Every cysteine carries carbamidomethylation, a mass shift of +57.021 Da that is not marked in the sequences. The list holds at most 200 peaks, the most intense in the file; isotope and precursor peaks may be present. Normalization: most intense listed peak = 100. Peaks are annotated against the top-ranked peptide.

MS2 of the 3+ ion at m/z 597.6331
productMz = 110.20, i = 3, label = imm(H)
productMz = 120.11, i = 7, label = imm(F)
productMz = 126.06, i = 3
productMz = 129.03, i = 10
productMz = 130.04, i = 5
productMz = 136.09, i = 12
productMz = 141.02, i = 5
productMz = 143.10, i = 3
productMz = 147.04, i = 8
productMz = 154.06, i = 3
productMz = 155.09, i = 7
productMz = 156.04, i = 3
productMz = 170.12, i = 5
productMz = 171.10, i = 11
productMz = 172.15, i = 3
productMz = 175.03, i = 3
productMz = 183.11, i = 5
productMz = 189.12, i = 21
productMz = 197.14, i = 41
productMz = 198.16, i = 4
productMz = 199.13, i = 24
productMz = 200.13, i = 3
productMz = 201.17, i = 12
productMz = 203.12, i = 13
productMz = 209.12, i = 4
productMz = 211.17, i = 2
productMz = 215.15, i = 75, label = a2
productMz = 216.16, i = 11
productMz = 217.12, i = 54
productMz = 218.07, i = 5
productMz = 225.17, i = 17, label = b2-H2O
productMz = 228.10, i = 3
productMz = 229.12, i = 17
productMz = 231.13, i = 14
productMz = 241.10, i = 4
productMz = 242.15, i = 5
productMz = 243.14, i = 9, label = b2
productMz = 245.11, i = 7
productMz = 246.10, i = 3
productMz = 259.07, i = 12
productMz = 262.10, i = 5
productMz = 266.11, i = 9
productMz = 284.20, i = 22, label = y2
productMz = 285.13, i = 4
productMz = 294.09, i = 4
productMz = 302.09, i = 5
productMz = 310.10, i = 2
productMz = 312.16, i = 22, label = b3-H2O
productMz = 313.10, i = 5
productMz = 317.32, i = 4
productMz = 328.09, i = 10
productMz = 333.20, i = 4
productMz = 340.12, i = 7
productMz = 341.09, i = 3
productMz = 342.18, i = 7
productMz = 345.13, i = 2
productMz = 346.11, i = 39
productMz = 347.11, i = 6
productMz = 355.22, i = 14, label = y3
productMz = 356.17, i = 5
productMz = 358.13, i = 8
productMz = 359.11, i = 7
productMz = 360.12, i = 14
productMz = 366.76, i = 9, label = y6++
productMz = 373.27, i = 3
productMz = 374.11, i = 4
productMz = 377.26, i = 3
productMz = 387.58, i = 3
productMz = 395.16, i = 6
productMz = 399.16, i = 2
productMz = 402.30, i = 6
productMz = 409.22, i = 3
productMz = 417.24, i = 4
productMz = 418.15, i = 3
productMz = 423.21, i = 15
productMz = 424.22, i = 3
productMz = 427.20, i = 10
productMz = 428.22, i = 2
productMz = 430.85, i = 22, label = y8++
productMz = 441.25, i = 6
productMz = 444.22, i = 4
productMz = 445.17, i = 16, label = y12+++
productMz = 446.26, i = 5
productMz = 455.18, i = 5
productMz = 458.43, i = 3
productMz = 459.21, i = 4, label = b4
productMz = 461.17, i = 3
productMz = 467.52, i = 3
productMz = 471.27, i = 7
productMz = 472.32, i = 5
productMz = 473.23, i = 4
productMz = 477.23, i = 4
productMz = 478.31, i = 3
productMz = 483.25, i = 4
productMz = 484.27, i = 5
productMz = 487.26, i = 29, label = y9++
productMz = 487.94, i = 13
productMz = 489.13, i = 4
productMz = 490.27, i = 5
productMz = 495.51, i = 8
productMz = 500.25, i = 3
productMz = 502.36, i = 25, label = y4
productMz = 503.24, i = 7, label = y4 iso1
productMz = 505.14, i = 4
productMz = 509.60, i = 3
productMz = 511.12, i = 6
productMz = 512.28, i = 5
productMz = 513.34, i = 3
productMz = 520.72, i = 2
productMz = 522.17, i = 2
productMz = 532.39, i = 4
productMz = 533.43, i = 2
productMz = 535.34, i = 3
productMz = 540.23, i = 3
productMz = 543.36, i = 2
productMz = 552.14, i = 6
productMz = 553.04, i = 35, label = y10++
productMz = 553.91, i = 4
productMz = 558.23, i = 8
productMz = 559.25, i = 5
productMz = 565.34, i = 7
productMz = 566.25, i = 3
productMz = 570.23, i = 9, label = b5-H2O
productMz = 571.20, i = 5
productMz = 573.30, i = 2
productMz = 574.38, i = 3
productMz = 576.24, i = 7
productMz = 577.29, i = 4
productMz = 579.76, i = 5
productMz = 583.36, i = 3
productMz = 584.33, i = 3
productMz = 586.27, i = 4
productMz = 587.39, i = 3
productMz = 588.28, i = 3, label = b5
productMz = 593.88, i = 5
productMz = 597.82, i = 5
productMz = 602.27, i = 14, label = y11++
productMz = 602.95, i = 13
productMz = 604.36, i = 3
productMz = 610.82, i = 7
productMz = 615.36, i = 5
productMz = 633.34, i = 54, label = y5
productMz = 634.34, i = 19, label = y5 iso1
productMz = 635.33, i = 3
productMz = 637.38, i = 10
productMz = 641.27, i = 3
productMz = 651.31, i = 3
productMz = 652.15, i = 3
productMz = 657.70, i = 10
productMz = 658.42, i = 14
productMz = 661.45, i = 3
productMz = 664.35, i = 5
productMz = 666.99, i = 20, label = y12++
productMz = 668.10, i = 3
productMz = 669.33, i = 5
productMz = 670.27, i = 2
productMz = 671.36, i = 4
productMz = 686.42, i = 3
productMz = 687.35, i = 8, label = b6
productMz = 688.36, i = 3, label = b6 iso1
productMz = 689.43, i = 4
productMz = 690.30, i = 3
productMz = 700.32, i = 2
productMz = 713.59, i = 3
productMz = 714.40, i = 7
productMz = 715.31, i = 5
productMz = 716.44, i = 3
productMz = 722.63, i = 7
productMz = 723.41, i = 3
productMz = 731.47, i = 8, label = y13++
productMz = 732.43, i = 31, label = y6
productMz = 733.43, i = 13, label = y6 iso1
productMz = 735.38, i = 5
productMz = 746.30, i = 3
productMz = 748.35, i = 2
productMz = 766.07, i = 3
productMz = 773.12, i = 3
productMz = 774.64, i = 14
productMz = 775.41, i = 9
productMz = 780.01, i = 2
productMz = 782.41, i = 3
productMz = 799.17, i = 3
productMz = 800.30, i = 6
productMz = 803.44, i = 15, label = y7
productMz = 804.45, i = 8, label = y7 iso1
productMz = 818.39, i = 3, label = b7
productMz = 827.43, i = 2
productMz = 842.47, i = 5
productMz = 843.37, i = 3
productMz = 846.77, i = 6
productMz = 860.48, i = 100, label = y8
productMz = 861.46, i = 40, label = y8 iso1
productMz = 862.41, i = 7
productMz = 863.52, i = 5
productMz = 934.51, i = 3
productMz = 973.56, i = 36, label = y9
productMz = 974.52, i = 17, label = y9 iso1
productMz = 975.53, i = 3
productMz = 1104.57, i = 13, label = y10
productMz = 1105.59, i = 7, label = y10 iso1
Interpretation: ELSEEVMLGAVMFAHK (0.99)
Elemental formula: C79H127N19O24S2
Theoretical neutral mass: 1789.8743 Da
Precursor mass error: +1.8 ppm
Intensity explained: 43%
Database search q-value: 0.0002
Order taken from the database: E1-L2, H15-K16

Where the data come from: Organisms in this study: Rhizobium sp. Leaf68 and Sphingomonas sp. Leaf257. Two leaf commensal bacteria, Sphingomonas Leaf257 and Rhizobium Leaf68, were recovered from Arabidopsis phyllosphere after mono- or co-colonization and their proteomes compared. Growth on agar served as a reference to in planta conditions. The aim was to test whether co-occurrence shifts proteome allocation. For digestion, trypsin was used. Precursors were fragmented using HCD; instrument: Orbitrap Fusion. Fragment tolerance: 0.5 m/z.